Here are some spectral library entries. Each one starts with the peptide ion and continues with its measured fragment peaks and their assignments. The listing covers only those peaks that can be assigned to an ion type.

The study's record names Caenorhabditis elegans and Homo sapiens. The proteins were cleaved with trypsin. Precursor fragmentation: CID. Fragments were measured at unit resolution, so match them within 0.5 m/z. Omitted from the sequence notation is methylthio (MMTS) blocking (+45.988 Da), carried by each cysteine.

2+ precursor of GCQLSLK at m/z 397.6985
147.00  15 y1, 179.03  31 a2, 207.05  34 b2, 260.15  10 y2, 294.78  31 y5++, 335.06  27 b3, 347.37  47 y3, 388.97  100 precursor-H2O++
460.19  41 y4, 461.29  13 y4 iso1, 588.24  78 y5, 589.29  30 y5 iso1
Est. probability: 99%

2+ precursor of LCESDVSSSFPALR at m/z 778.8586
456.26  100 y4, 457.22  28 y4 iso1, 576.02  9 b5-H2O, 594.12  13 b5, 603.25  36 y5, 604.28  19 y5 iso1, 647.85  20 y12++, 675.08  14 b6-H2O
690.28  27 y6, 691.40  15 y6 iso1, 693.15  38 b6, 694.20  16 b6 iso1, 759.31  16 y7-H2O, 770.03  16 precursor-H2O++, 864.35  87 y8, 936.22  8 b9-H2O
954.25  8 b9, 963.38  19 y9, 1083.26  9 b10-H2O, 1101.29  15 b10, 1165.53  9 y11
Est. probability: 99%